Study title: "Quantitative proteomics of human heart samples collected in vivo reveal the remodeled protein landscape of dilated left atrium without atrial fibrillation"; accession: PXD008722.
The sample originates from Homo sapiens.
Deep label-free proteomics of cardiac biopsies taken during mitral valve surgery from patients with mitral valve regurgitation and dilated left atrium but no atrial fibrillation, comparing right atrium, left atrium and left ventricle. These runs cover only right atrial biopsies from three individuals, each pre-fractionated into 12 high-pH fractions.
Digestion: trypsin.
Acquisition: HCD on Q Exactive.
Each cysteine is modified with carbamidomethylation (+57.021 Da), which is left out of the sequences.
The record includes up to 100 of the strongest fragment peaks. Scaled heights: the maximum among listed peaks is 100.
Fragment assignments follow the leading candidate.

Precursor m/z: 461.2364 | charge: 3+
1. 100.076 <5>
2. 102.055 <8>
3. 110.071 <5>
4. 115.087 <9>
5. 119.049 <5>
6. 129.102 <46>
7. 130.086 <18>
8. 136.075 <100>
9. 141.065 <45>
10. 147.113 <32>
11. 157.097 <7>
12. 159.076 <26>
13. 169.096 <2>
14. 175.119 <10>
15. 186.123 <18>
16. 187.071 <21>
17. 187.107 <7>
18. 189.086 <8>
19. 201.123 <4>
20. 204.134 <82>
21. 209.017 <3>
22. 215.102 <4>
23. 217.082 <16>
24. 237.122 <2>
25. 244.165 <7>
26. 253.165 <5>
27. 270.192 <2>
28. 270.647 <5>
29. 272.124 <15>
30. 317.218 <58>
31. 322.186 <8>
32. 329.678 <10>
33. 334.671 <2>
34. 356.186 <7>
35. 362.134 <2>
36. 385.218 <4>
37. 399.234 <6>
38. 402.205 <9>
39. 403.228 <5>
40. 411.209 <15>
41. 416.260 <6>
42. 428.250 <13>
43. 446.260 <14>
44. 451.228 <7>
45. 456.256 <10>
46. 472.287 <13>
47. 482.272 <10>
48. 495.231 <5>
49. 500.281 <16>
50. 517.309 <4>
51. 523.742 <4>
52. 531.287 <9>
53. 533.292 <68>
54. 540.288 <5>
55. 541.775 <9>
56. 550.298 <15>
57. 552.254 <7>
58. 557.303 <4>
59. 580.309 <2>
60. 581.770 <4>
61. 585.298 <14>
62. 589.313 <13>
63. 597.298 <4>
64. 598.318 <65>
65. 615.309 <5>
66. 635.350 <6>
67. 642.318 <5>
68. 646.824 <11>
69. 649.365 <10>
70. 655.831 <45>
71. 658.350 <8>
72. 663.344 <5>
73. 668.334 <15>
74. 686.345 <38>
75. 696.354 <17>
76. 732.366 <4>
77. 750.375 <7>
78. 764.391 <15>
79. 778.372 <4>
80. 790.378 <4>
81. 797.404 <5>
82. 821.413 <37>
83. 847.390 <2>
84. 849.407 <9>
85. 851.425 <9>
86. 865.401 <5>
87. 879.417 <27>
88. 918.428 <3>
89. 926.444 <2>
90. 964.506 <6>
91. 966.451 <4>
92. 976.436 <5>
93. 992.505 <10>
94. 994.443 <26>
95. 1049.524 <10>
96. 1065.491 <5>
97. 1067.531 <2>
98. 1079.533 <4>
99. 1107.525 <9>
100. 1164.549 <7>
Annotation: 102.055 -> immonium E; 129.102 -> y1-H2O; 130.086 -> y1-NH3; 136.075 -> immonium Y; 147.113 -> y1; 159.076 -> a2; 186.123 -> y2-H2O; 187.071 -> b2; 187.107 -> y2-NH3; 189.086 -> int(SQ[+0.9840]-CO); 204.134 -> y2; 217.082 -> int(SQ[+0.9840]); 270.192 -> int(LR); 317.218 -> y3; 334.671 -> b6-H2O^2; 385.218 -> int(DLR); 399.234 -> int(LRE); 428.250 -> y4-H2O; 446.260 -> y4; 456.256 -> b4; 500.281 -> int(LRET); 533.292 -> y5; 541.775 -> y9^2; 557.303 -> a5; 585.298 -> b5; 589.313 -> y10-H2O^2; 598.318 -> y10^2; 646.824 -> y11-H2O^2; 655.831 -> y11^2; 658.350 -> a6; 668.334 -> b6-H2O; 686.345 -> b6; 696.354 -> y6; 797.404 -> y7; 821.413 -> a7; 849.407 -> b7; 918.428 -> b8-H2O; 926.444 -> y8; 1065.491 -> b9
Candidate peptides: {"ADLRETYSQ[+0.9840]LGK": 0.99}
Elemental formula: C59H96N16O22 | Monoisotopic mass: 1380.6885 Da | Precursor mass error: -0.8 ppm | Share of listed intensity explained: 65% | Cleavages seen: 11 of 11 | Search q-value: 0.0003 | Organism: Homo sapiens